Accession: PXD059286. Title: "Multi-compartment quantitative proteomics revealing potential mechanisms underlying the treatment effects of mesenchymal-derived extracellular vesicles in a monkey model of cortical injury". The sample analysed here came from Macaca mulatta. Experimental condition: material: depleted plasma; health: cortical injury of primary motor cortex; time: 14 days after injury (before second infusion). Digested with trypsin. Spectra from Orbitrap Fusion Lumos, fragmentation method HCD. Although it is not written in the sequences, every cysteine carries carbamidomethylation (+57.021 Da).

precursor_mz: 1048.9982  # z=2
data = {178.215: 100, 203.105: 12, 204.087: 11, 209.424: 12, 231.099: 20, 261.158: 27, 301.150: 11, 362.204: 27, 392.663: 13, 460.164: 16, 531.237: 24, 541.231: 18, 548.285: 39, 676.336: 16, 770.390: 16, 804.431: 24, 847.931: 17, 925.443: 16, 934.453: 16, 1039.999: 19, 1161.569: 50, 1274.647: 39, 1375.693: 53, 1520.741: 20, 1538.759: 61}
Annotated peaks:
y2 +NK 261.158
y3 +T 362.204
y4 +W 548.285
y5 +Q 676.336
y6 +K 804.431
y9 +NNE 1161.569
y10 +L 1274.647
y11 +T 1375.693
y12 +Y 1538.759
y14²⁺ +GV 847.931
b2 +TE 231.099
b5 +GDG 460.164
y12-H2O 1520.741
y16-NH3²⁺ 925.443
b6-H2O 541.231
a2 203.105
p-H2O²⁺ 1039.999
Candidate peptides:
1. TEGDGVYTLNNEKQWTNK [99%]
Elemental formula: C90H137N25O33
Intensity explained: 70%
Backbone bonds with an ion: 12 of 17
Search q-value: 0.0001